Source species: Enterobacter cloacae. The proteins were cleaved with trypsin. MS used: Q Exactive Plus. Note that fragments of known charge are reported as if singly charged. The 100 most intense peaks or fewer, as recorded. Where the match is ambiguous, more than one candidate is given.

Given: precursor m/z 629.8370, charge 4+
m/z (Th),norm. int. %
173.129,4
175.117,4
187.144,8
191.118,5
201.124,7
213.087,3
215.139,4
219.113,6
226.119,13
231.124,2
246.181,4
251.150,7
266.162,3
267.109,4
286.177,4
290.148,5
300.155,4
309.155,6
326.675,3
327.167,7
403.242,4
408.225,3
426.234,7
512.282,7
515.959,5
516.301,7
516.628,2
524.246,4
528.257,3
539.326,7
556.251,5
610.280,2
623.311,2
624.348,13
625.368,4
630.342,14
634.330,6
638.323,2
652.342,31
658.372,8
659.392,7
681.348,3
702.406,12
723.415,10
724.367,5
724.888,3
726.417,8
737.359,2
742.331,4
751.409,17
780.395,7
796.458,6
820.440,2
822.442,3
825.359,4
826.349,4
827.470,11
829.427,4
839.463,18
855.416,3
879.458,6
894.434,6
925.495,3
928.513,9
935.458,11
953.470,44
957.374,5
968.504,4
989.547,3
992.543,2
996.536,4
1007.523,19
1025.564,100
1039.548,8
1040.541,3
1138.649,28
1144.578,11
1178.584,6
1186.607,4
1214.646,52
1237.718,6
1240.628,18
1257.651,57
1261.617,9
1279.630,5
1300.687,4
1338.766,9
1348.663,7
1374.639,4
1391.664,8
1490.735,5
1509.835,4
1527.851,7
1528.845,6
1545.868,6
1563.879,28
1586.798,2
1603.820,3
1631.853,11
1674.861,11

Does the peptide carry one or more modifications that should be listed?
No.

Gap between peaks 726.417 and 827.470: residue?
Here the gap is 101.053, a match for threonine (T) with its residue mass of 101.048.

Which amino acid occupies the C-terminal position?
K, that is, lysine.

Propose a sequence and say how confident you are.
- KHESGIVSDPQTVLPTTTLHEVK (near certain)

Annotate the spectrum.
173.129 (internal TV-CO) | 187.144 (internal TL-CO) | 201.124 (internal TV) | 213.087 (internal DP) | 215.139 (internal TL) | 226.119 (internal PQ) | 246.181 (y2) | 251.150 (internal LH) | 266.162 (b2) | 267.109 (internal HE) | 300.155 (internal PTT) | 309.155 (internal PQT-H2O) | 326.675 (b6 2+) | 327.167 (internal PQT) | 426.234 (internal PQTV) | 512.282 (y4) | 624.348 (a6) | 625.368 (y5) | 634.330 (b6-H2O) | 652.342 (b6) | 723.415 (a7) | 726.417 (y6) | 751.409 (b7) | 820.440 (b8-H2O) | 827.470 (y7) | 928.513 (y8) | 935.458 (b9-H2O) | 953.470 (b9) | 989.547 (y18 2+) | 1025.564 (y9) | 1138.649 (y10) | 1178.584 (b11) | 1237.718 (y11) | 1261.617 (b12-H2O) | 1279.630 (b12) | 1338.766 (y12) | 1545.868 (y14-H2O) | 1563.879 (y14)